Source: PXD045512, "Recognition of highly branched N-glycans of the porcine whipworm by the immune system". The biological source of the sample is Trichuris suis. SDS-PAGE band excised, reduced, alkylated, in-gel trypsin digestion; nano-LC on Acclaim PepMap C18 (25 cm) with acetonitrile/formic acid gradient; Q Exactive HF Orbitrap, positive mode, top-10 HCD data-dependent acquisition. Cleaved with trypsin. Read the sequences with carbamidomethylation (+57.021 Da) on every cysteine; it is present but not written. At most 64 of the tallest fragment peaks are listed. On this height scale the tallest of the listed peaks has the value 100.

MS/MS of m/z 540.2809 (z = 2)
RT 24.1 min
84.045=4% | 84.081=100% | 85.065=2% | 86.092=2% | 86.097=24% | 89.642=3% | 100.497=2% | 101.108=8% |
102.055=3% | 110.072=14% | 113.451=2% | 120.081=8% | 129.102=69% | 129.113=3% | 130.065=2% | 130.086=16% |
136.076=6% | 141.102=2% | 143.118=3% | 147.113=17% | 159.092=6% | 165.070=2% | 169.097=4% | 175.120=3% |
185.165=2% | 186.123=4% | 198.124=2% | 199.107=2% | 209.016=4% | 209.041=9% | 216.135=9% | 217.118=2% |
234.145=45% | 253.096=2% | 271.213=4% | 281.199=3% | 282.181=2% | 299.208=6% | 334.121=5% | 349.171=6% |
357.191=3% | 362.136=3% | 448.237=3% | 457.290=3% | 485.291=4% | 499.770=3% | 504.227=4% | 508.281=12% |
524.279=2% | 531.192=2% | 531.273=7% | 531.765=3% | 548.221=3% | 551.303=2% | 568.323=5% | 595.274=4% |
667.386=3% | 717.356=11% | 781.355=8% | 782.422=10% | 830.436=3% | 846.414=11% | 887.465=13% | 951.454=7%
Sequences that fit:
  KGIWM(+15.99)VDSK (near certain)
Modifications: oxidation on M5; Share of listed intensity explained: 81%; Bonds covered: 8 of 8; Neutral mass: 1078.547 Da; Stretches of unproven order: none
Ions assigned: 84.081 -> K-17 immonium, 86.097 -> L/I immonium, 101.108 -> a1, 129.102 -> y1-18, 130.086 -> y1-17, 147.113 -> y1, 159.092 -> W immonium, 169.097 -> b2-17, 186.123 -> b2, 216.135 -> y2-18, 217.118 -> y2-17, 234.145 -> y2, 271.213 -> a3, 281.199 -> b3-18, 282.181 -> b3-17, 299.208 -> b3, 349.171 -> y3, 357.191 -> b6-18(2+), 362.136 -> int(M(+15.99)VD), 448.237 -> y4, 457.290 -> a4, 485.291 -> b4, 504.227 -> int(GIWM(+15.99)), 508.281 -> precursor-64(2+), 531.273 -> precursor-18(2+), 531.765 -> precursor-17(2+), 568.323 -> b5-64, 595.274 -> y5, 717.356 -> y6-64, 781.355 -> y6, 782.422 -> b7-64, 830.436 -> y7-64, 846.414 -> b7, 887.465 -> y8-64, 951.454 -> y8